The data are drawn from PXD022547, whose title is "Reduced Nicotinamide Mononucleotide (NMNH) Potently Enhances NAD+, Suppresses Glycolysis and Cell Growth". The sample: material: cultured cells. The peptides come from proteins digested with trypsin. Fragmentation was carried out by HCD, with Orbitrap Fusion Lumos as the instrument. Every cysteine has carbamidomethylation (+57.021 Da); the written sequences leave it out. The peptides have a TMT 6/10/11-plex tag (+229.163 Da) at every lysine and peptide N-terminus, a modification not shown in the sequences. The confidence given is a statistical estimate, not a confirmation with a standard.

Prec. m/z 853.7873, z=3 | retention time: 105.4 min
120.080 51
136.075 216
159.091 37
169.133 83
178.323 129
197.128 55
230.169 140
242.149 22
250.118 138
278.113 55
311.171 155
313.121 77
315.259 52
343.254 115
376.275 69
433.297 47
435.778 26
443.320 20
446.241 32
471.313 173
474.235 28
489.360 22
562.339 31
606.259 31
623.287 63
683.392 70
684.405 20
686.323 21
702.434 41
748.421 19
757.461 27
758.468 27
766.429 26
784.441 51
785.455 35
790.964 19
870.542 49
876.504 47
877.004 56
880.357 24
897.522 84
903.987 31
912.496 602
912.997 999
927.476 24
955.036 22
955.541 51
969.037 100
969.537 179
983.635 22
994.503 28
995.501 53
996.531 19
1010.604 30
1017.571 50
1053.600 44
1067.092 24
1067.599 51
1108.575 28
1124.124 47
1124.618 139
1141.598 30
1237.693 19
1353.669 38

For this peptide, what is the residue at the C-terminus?
Methionine [M].

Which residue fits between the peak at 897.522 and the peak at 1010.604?
A residue mass of 113.084, that of leucine or isoleucine (L/I), matches the observed gap of 113.082.

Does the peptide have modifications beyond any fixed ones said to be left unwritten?
None.

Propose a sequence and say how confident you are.
IQPDTIIQVWREDIPVNYM, 99%

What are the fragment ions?
immonium Y 136.075, immonium W 159.091, intact tag 230.169, int(PVN) 311.171, y2 313.121, a1 315.259, b1 343.254, a2 443.320, b2 471.313, int(PVNY) 474.235, y5-17 606.259, y5 623.287, b4 683.392, b5-18 766.429, b5 784.441, b6 897.522, b13-17(2+) 903.987, b13(2+) 912.496, b13(2+) iso1 912.997, b14(2+) 969.037, b14(2+) iso1 969.537, b7 1010.604, b15(2+) 1017.571, b16(2+) 1067.092, b16(2+) iso1 1067.599, b17(2+) 1124.124

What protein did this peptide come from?
Beta-hexosaminidase subunit alpha (HEXA, P06865), residues 383 to 401.

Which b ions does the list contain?
b1, b2, b4, b5, b6, b7, b13, b14, b15, b16 and b17.

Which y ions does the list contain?
y2 and y5.

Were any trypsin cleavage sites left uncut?
1, namely after R11.